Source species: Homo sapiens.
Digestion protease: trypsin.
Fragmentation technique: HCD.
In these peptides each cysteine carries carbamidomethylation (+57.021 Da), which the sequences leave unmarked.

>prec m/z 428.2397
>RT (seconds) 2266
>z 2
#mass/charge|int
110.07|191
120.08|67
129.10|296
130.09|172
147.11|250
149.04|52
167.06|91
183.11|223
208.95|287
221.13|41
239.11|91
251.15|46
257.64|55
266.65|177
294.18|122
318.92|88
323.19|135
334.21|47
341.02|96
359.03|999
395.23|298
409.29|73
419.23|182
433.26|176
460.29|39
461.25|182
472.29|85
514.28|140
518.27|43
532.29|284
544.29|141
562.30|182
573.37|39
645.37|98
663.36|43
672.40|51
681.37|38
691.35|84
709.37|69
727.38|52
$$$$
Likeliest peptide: (-17.03)-QVLHTFK (confidence 0.99)
Modified residues: cyclisation to pyroglutamate on the N-terminus
Formula: C41H62N10O10
Error: -0.2 ppm
Share of listed intensity explained: 63%
Cleavages seen: 5 of 6
Protein match: Fibronectin type III and SPRY domain-containing protein 1 (FSD1, Q9BTV5)
Location: 442-448
Protein's organism: Homo sapiens
Stretches of unproven order: Q1-V2
Peak labels: y3 = 395.23, y1-H2O = 129.10, y4 = 532.29, y1 = 147.11, a2 = 183.11, Imm-H = 110.07, b4 = 461.25, b5 = 562.30, p-H2O^2 = 419.23, y4^2 = 266.65, a4 = 433.26, y1-NH3 = 130.09, b5-H2O = 544.29, y4-H2O = 514.28, y5^2 = 323.19, y2 = 294.18, y5 = 645.37, internal HT = 239.11, b6-H2O = 691.35, b6 = 709.37, Imm-F = 120.08, y4-H2O^2 = 257.64, internal LH = 251.15, a6 = 681.37